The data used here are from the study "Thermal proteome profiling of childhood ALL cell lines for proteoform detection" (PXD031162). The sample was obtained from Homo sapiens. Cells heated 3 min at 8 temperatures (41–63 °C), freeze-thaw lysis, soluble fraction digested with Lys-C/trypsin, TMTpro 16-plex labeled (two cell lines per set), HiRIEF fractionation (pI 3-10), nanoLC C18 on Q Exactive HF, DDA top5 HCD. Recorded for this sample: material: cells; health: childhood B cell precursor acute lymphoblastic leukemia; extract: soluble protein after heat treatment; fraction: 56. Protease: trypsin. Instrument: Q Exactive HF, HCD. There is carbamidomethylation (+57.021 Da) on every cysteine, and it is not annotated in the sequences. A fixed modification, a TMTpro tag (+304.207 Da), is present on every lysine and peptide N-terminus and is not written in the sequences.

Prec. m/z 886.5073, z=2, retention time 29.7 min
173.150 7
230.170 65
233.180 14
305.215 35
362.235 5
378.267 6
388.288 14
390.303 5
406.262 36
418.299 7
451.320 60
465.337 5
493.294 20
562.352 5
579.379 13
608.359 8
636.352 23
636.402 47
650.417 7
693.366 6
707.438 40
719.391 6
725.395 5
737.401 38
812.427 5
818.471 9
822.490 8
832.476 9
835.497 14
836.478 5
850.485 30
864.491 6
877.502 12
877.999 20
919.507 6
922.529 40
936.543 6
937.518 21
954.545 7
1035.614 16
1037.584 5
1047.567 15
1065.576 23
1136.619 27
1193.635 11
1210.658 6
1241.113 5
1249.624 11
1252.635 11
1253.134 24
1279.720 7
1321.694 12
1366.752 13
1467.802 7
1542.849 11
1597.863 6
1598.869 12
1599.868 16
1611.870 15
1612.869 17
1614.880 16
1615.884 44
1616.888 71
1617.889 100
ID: TSE(me)TLSQAGQK
ID confidence: very likely
Not ruled out: none found
Calculated mass: 1770.9973 Da
Error: +1.6 ppm
Backbone bonds with an ion: 10 of 10
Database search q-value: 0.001
Precursor neutral mass: 1771.000 Da
Residues the ladder does not order: none
Labelled peaks: 305.22 = cleaved tag, 378.27 = a1, 406.26 = b1, 451.32 = y1, 493.29 = b2, 562.35 = y2-17, 579.38 = y2, 608.36 = a3, 636.35 = b3, 636.40 = y3, 707.44 = y4, 719.39 = b4-18, 737.40 = b4, 818.47 = y5-17, 822.49 = a5, 832.48 = b5-18, 835.50 = y5, 850.49 = b5, 877.50 = p-18^2, 878.00 = p-17^2, 919.51 = b6-18, 922.53 = y6, 937.52 = b6, 1035.61 = y7, 1037.58 = a7, 1047.57 = b7-18, 1065.58 = b7, 1136.62 = b8, 1193.64 = b9, 1279.72 = y9, 1321.69 = b10, 1366.75 = y10